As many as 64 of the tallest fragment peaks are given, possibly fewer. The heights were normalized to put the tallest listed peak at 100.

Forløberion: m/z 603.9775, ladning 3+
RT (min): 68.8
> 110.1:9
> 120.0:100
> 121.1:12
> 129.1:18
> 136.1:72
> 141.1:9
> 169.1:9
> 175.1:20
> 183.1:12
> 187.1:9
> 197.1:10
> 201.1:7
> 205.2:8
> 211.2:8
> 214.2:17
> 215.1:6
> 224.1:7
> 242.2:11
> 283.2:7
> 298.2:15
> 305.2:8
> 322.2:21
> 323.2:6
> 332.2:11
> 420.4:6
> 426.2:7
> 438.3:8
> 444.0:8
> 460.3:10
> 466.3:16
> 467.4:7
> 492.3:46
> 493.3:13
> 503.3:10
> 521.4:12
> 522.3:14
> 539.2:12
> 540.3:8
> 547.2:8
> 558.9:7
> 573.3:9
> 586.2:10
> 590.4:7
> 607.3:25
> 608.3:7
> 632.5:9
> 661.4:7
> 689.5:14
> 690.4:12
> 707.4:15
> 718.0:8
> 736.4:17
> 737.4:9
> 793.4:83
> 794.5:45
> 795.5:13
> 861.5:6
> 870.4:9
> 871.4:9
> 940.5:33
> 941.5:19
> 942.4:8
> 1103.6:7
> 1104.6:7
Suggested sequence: QLPLSPAYFGEDGIFR (confidence 0.99)
Modified residues: none; Intensity explained: 64%; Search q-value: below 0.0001; Protein's organism: Mus musculus; Measured neutral mass: 1808.911 Da
Identified fragments: 120.0 F immonium | 136.1 Y immonium | 175.1 y_1 | 214.2 a_2 | 224.1 b_2-H2O | 242.2 b_2 | 305.2 y_2-NH3 | 322.2 y_2 | 492.3 y_4 | 493.3 y_4 iso1 | 521.4 b_5-H2O | 522.3 b_5-NH3 | 539.2 b_5 | 607.3 y_5 | 608.3 y_5 iso1 | 689.5 b_7-H2O | 707.4 b_7 | 736.4 y_6 | 737.4 y_6 iso1 | 793.4 y_7 | 794.5 y_7 iso1 | 870.4 b_8 | 940.5 y_8 | 941.5 y_8 iso1 | 1103.6 y_9

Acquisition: Species of origin: Mus musculus. The proteins underwent trypsin digestion. The fragment scans are low resolution (about ±0.5 m/z).